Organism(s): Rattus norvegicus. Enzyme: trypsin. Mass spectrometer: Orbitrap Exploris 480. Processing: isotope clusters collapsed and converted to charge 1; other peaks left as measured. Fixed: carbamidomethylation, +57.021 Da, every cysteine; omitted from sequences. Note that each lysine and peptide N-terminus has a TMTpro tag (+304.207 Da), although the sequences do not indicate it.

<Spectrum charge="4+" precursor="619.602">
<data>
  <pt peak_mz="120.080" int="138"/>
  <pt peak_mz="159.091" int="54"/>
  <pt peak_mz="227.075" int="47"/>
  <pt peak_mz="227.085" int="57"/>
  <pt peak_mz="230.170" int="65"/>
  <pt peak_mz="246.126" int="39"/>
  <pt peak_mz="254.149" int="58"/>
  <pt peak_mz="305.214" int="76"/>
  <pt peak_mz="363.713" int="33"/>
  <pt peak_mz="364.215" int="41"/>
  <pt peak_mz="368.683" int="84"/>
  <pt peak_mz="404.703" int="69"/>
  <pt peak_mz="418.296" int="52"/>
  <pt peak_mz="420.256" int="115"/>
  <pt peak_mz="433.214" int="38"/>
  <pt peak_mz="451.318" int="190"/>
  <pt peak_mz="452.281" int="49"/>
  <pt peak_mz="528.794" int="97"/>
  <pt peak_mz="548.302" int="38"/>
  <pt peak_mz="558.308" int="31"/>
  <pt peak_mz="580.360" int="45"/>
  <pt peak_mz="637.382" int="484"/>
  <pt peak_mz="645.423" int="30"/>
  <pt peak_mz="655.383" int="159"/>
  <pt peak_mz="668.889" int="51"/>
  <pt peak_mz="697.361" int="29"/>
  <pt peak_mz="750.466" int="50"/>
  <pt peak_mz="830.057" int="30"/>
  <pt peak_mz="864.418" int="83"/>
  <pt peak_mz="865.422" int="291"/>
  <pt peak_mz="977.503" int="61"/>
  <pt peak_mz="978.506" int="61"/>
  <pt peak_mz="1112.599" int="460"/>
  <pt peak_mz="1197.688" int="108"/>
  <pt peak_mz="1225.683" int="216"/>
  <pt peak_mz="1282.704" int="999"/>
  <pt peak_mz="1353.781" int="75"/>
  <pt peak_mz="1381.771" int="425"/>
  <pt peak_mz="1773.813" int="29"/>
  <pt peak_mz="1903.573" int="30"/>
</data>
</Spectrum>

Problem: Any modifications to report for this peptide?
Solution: No reportable modification.

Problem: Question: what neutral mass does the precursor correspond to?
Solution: Neutral mass: 2474.379 Da; formula: (m/z − 1.00728) × 4.

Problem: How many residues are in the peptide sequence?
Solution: Length: 18 residues.

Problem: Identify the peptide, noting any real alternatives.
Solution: VNHALSEGLGVIACIGEK
P(correct): 99%

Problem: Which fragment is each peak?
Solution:
cleaved tag 305.21
b4++ 363.71
b5++ 420.26
y1 451.32
y2 580.36
y3 637.38
b3 655.38
y4 750.47
b8 1112.60
a9 1197.69
b9 1225.68
b10 1282.70
a11 1353.78
b11 1381.77